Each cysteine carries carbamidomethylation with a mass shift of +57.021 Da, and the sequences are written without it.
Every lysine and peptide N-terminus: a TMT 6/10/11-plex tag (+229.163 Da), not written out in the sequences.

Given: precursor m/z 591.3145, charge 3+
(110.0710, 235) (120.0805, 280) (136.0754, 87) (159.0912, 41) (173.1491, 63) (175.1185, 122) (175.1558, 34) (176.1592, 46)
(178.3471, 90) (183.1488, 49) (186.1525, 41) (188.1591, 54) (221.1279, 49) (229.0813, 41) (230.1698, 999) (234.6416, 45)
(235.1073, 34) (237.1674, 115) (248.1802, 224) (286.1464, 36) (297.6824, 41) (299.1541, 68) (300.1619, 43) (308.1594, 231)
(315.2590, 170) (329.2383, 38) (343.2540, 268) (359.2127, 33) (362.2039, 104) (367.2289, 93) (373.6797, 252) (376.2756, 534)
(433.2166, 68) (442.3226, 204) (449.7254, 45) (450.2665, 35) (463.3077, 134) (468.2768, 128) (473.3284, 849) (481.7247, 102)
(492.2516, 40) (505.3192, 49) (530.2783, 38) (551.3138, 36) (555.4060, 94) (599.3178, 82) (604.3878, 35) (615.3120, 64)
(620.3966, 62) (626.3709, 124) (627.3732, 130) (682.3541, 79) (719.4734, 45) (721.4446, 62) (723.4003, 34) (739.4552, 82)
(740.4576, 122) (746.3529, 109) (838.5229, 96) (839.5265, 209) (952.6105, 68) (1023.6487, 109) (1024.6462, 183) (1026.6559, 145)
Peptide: HTM(+15.99)MFSATFPK [55%]; or HTMM(+15.99)FSATFPK [45%]
Peak identities for the leading candidate:
(110.0710, 235)[immonium H] (120.0805, 280)[immonium F] (136.0754, 87)[?] (159.0912, 41)[?] (173.1491, 63)[?] (175.1185, 122)[?] (175.1558, 34)[?] (176.1592, 46)[?]
(178.3471, 90)[?] (183.1488, 49)[?] (186.1525, 41)[?] (188.1591, 54)[?] (221.1279, 49)[?] (229.0813, 41)[?] (230.1698, 999)[tag ion] (234.6416, 45)[b2++]
(235.1073, 34)[?] (237.1674, 115)[y2++] (248.1802, 224)[?] (286.1464, 36)[?] (297.6824, 41)[?] (299.1541, 68)[b3-H2O++] (300.1619, 43)[?] (308.1594, 231)[b3++]
(315.2590, 170)[?] (329.2383, 38)[?] (343.2540, 268)[?] (359.2127, 33)[?] (362.2039, 104)[?] (367.2289, 93)[b1] (373.6797, 252)[b4++] (376.2756, 534)[y1]
(433.2166, 68)[?] (442.3226, 204)[?] (449.7254, 45)[?] (450.2665, 35)[b2-H2O] (463.3077, 134)[?] (468.2768, 128)[b2] (473.3284, 849)[y2] (481.7247, 102)[b6-H2O++]
(492.2516, 40)[?] (505.3192, 49)[?] (530.2783, 38)[?] (551.3138, 36)[b3-CH4SO] (555.4060, 94)[?] (599.3178, 82)[?] (604.3878, 35)[?] (615.3120, 64)[b3]
(620.3966, 62)[y3] (626.3709, 124)[?] (627.3732, 130)[?] (682.3541, 79)[b4-CH4SO] (719.4734, 45)[?] (721.4446, 62)[y4] (723.4003, 34)[?] (739.4552, 82)[?]
(740.4576, 122)[?] (746.3529, 109)[b4] (838.5229, 96)[?] (839.5265, 209)[?] (952.6105, 68)[?] (1023.6487, 109)[?] (1024.6462, 183)[?] (1026.6559, 145)[?]

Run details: Species listed for the study: Homo sapiens and Mus musculus. Protein cleavage by trypsin. Instrument: LTQ Orbitrap (fragmentation by HCD).